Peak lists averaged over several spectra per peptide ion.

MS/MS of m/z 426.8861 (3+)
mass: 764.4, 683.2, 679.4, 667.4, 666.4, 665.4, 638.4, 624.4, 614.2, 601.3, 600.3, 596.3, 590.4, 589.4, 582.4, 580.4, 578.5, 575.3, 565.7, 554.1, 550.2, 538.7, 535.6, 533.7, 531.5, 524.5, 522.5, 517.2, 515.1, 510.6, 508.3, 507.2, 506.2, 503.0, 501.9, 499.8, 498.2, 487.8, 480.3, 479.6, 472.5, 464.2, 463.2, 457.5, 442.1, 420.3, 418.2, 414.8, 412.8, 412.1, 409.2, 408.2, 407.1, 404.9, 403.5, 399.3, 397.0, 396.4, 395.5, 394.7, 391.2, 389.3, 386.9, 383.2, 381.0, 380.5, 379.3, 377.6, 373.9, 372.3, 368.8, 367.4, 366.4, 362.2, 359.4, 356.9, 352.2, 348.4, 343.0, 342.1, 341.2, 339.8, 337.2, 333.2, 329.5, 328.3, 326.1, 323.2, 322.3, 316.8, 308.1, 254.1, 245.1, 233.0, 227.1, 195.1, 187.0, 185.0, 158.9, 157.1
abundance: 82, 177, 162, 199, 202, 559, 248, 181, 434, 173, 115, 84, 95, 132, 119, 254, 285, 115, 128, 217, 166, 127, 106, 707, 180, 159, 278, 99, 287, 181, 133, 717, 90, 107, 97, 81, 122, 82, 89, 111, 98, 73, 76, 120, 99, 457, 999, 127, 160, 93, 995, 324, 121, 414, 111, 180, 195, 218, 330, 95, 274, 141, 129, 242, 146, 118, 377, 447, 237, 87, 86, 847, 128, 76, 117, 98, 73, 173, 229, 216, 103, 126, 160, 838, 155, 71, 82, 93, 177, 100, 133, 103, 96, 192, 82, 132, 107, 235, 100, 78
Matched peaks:
m/z 322.3: y2
m/z 379.3: y3
m/z 507.2: y4
m/z 665.4: y6
m/z 333.2: y6++
m/z 764.4: y7
m/z 418.2: y8++
m/z 589.4: y11++
m/z 515.1: b5
m/z 614.2: b6
m/z 386.9: b8++
m/z 157.1: y1-H2O
m/z 362.2: y3-NH3
m/z 508.3: y4 iso1
m/z 666.4: y6 iso1
Rank 1: TDNLAVSAQGFR (99%)
Molecular formula: C54H87N17O19 | Monoisotopic mass: 1277.6364 Da | Source protein: Synaptobrevin homolog 1 (syb1, Q92356) | Position in protein: 67-78 | Taxon: Schizosaccharomyces pombe | Stretches of unproven order: D2-L4, S7-A8, F11-R12

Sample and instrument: organism=Schizosaccharomyces pombe. Which fragmentation method? CID. The fragment scans are low resolution (about ±0.5 m/z).